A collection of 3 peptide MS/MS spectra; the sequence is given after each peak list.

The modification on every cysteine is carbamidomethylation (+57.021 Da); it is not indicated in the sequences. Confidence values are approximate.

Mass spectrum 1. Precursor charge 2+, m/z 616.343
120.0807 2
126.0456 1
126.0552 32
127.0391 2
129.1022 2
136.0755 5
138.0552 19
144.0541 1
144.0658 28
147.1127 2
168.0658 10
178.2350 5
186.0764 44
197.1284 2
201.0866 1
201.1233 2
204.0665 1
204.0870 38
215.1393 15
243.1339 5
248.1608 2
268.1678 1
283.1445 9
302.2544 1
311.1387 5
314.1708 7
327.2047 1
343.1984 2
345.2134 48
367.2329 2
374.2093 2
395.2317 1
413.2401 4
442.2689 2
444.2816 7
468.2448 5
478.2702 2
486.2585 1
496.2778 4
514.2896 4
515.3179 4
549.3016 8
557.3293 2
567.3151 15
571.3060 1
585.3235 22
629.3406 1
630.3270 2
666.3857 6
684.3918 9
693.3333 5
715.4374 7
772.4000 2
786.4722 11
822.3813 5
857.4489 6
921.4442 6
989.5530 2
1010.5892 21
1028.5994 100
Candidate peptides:
1. ELAVTAVPTK + O-linked sugar of composition HexNAc1 (+203.079 Da) (site open), 90%
Measured neutral mass: 1230.671 Da
Fragment matches: y1+ at 147.1127, y2+ at 248.1608, y3+ at 345.2134, y4+ at 444.2816, y5+ at 515.3179, y7+ at 715.4374, y8+ at 786.4722, b2+ at 243.1339, b3+ at 314.1708, b4+ at 413.2401, b5+ at 514.2896, b6+ at 585.3235, b7+ at 684.3918, y1-H2O+ at 129.1022, y3-H2O+ at 327.2047, b4-H2O+ at 395.2317, b5-H2O+ at 496.2778, b6-H2O+ at 567.3151, b7-H2O+ at 666.3857, a2+ at 215.1393, a6+ at 557.3293, HexNAc fragment oxonium at 138.0552, HexNAc fragment oxonium at 144.0658, HexNAc-2H2O oxonium at 168.0658, HexNAc-H2O oxonium at 186.0764, HexNAc oxonium at 204.0870, Y0+ at 1028.5994, int. VP at 197.1284, int. VT at 201.1233, int. AVP at 268.1678, int. AVTA at 343.1984

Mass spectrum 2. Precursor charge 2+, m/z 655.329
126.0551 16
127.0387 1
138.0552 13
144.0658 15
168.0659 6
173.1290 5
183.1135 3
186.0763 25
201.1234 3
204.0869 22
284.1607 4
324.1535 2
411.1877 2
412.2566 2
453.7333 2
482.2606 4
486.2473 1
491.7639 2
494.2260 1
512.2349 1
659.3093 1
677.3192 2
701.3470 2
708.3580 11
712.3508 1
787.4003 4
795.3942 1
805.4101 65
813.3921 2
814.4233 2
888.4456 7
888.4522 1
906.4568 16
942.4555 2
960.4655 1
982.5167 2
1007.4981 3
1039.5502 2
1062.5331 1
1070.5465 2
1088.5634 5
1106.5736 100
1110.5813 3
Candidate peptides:
1. VTTPPESTFK with O-linked sugar of composition HexNAc1 (+203.079 Da); the site is not settled, 90%
Measured neutral mass: 1308.643 Da
Fragment matches: y4+ at 482.2606, y6+ at 708.3580, y7+ at 805.4101, y8+ at 906.4568, y8++ at 453.7333, y9+ at 1007.4981, b2+ at 201.1234, b7+ at 712.3508, b8+ at 813.3921, b9+ at 960.4655, y7-H2O+ at 787.4003, y8-H2O+ at 888.4456, b2-H2O+ at 183.1135, b3-H2O+ at 284.1607, b8-H2O+ at 795.3942, b9-H2O+ at 942.4555, a2+ at 173.1290, HexNAc fragment oxonium at 138.0552, HexNAc fragment oxonium at 144.0658, HexNAc-2H2O oxonium at 168.0659, HexNAc-H2O oxonium at 186.0763, HexNAc oxonium at 204.0869, Y0+ at 1106.5736, int. PPE at 324.1535, int. PPES at 411.1877, int. PPEST at 512.2349

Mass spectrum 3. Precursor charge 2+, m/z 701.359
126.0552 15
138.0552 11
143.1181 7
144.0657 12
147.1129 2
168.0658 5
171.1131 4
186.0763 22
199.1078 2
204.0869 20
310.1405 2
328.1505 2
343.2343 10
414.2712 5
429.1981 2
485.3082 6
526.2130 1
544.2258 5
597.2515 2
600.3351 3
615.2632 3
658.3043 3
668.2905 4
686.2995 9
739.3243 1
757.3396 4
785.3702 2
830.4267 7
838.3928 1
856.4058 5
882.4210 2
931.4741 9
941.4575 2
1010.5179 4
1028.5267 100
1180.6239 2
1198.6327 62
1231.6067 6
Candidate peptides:
1. AVPTETDAAPVK plus O-linked sugar of composition HexNAc1 (+203.079 Da), site not determined, 90%
Measured neutral mass: 1400.703 Da
Fragment matches: y1+ at 147.1129, y3+ at 343.2343, y4+ at 414.2712, y5+ at 485.3082, y6+ at 600.3351, y8+ at 830.4267, y9+ at 931.4741, y10+ at 1028.5267, b2+ at 171.1131, b8+ at 785.3702, b9+ at 856.4058, y10-H2O+ at 1010.5179, b9-H2O+ at 838.3928, a2+ at 143.1181, HexNAc fragment oxonium at 138.0552, HexNAc fragment oxonium at 144.0657, HexNAc-2H2O oxonium at 168.0658, HexNAc-H2O oxonium at 186.0763, HexNAc oxonium at 204.0869, Y0+ at 1198.6327, int. PT at 199.1078, int. PTE-H2O at 310.1405, int. PTE at 328.1505, int. PTET at 429.1981, int. PTETD at 544.2258, int. PTETDA at 615.2632

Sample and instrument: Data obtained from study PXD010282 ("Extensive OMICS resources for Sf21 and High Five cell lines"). Organisms in this study: Spodoptera frugiperda and Trichoplusia ni. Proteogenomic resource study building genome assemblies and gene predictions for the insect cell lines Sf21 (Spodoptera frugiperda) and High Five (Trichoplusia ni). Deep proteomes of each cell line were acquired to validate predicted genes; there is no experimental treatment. Enzyme used for proteolysis: trypsin. Multiply charged fragments may be listed at their singly charged m/z, since the data were charge-deconvoluted.